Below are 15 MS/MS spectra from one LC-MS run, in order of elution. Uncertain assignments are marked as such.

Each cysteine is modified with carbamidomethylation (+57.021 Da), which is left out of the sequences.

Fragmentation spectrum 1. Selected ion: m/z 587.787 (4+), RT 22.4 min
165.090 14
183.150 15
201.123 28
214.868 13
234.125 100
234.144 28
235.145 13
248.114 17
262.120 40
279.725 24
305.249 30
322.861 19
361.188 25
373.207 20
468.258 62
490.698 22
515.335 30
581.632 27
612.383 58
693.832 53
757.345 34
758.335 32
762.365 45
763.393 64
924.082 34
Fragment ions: a2 234.125 | b2 262.120 | b3 361.188 | y4 468.258 | y14^2 693.832 | y15^2 762.365
Putative peptide: NFVYTSIHSTGGGDNTTKPSHK (confidence 60%) / something unlisted (confidence 40%)

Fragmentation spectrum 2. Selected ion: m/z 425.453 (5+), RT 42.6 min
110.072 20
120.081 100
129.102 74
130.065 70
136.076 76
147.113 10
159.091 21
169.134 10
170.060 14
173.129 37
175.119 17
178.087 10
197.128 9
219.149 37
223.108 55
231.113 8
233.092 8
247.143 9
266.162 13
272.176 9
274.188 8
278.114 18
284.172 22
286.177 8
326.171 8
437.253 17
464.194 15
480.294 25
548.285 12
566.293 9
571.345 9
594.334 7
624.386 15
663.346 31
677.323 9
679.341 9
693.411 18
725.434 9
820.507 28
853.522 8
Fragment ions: imm H 110.072 | y1-18 129.102 | imm Y 136.076 | y1 147.113 | a2 223.108 | b2-18 233.092 | y2-18 266.162 | y2 284.172 | y5 624.386 | y7 820.507
Putative peptide: SYSITRPLGLSKPVLLNHK (confidence 60%) / something unlisted (confidence 40%)

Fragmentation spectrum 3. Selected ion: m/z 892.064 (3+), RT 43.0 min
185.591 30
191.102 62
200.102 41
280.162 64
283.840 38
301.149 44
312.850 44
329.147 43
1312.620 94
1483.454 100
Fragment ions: y2 191.102 | b2 200.102 | a3 301.149 | b3 329.147
Putative peptide: AQEYYQQEDNQSESLENKDAITA (confidence 60%) / something unlisted (confidence 40%)

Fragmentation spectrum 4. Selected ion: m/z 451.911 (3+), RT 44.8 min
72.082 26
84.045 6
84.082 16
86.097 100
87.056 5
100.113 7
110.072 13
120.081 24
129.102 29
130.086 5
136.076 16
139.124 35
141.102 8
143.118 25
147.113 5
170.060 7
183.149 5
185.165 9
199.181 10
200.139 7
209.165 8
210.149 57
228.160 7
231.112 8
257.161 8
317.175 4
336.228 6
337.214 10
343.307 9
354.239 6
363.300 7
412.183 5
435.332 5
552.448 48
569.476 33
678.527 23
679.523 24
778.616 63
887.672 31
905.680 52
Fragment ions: nothing assigned
Putative peptide: unassigned

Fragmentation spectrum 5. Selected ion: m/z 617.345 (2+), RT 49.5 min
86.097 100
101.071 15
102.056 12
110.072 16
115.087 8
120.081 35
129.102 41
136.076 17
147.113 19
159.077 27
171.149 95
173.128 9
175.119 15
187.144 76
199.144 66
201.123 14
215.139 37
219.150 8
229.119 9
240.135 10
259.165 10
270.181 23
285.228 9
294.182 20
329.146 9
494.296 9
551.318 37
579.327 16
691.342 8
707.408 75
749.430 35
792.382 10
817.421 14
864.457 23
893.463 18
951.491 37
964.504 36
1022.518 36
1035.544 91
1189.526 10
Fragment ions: imm L/I 86.097 | imm E 102.056 | imm F 120.081 | y1-18 129.102 | y1 147.113 | b2 270.181 | y7 893.463 | y8 964.504
Putative peptide: K(+42.01)VANEKDFLK (confidence 60%) / something unlisted (confidence 40%)

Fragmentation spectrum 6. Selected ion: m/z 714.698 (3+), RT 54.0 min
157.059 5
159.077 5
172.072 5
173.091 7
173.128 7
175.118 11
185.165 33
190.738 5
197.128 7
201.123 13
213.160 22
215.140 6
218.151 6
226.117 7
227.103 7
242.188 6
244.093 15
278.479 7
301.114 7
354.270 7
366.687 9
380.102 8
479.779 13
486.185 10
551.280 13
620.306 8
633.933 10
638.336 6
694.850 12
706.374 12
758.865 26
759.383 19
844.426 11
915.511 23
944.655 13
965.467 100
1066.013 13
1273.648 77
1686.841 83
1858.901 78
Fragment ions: nothing assigned
Putative peptide: unknown

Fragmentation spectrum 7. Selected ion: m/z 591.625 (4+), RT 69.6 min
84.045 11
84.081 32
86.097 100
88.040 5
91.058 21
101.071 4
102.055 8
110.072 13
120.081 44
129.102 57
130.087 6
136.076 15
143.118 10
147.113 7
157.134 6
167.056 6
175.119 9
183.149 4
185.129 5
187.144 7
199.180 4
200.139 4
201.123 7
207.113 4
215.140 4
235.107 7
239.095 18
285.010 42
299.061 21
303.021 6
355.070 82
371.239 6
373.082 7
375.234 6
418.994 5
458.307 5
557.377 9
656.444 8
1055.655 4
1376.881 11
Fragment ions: imm E-18 84.045 | imm K-17 84.081 | imm L/I 86.097 | imm E 102.055 | a2 143.118 | y1 175.119 | a3 200.139 | y4 458.307 | y5 557.377 | y6 656.444 | y10 1055.655
Putative peptide: GIGKAIAEILLKTPSSKVVIVAR (confidence 60%) / something unlisted (confidence 40%)

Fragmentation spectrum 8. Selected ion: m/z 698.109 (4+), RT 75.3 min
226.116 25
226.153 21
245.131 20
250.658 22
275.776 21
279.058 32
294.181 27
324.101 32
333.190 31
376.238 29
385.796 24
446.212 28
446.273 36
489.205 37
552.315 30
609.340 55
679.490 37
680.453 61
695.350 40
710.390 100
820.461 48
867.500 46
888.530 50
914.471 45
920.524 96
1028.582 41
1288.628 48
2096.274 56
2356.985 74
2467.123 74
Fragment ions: nothing assigned
Putative peptide: unknown

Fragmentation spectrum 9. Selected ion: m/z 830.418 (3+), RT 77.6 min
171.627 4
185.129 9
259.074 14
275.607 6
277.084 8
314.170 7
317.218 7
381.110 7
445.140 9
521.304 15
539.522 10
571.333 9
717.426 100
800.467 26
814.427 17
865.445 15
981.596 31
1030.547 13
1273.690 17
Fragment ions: nothing assigned
Putative peptide: not identified

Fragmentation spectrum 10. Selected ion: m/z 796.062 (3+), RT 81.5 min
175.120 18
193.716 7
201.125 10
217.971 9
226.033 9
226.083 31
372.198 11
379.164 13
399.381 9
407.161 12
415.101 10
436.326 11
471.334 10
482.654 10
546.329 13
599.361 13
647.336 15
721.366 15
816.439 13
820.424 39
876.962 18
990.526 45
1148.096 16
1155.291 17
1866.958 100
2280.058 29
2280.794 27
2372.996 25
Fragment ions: y1 175.120 | int. VT 201.125 | b2-18 226.083 | a3 379.164 | b3 407.161 | y11^2 647.336 | y14^2 820.424 | y15^2 876.962 | y17^2 990.526 | y16 1866.958
Putative peptide: (+42.01)-SNYLNLAQFSGVTDRFNLER (confidence 90%)
Formula: C105H160N30O34

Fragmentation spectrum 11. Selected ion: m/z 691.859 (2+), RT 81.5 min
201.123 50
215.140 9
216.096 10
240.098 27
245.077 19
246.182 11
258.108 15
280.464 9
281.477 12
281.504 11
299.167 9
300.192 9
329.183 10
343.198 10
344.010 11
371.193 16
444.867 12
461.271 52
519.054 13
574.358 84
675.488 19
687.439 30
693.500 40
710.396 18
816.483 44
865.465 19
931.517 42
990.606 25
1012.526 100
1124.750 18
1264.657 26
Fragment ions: b2-18 240.098 | b2 258.108 | a3 343.198 | b3 371.193 | y7 865.465 | y8 1012.526
Putative peptide: (+42.01)-SQLFEWAFGKK (confidence 50%) / something unlisted (confidence 50%)

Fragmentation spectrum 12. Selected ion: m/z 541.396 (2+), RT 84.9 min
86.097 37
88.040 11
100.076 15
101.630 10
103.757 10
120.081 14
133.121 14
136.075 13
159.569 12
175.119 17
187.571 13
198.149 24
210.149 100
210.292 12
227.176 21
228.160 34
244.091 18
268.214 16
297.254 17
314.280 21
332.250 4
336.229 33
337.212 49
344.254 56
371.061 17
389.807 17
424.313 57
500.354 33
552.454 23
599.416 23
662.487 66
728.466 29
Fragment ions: nothing assigned
Putative peptide: unknown

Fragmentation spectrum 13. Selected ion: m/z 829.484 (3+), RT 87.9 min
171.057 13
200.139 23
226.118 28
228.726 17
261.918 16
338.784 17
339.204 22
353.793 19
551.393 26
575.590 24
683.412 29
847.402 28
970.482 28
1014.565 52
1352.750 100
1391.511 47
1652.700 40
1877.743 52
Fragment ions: a2 200.139 | int. IPQ 339.204 | b6 683.412 | y9 1014.565 | y12 1352.750
Putative peptide: NITQLIPQILPQLGAENLEILR (confidence 60%) / something unlisted (confidence 40%)

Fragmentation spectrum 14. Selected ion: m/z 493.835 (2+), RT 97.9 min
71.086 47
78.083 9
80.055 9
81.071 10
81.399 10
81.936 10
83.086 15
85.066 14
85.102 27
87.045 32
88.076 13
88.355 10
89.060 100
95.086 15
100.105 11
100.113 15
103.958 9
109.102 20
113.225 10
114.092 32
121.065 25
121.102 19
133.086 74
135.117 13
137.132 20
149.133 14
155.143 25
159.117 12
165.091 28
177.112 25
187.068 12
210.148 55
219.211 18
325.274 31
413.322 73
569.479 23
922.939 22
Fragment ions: nothing assigned
Putative peptide: unknown

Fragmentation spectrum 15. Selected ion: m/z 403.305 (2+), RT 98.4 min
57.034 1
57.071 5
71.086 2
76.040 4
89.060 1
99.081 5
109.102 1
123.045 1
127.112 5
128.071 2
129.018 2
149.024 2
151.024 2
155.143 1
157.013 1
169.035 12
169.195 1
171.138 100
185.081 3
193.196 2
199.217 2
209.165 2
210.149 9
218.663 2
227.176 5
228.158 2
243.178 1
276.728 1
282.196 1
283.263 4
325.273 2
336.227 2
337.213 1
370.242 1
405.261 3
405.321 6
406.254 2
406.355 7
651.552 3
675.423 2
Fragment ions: nothing assigned
Putative peptide: no confident match

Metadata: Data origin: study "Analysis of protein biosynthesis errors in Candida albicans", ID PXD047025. Organism(s): Candida albicans. Recorded for this sample: strain: T0; genotype: wild type; material: cells; medium: YPD; time: exponential phase (OD 1.0-1.5). The protease here was trypsin. The instrument was Q Exactive.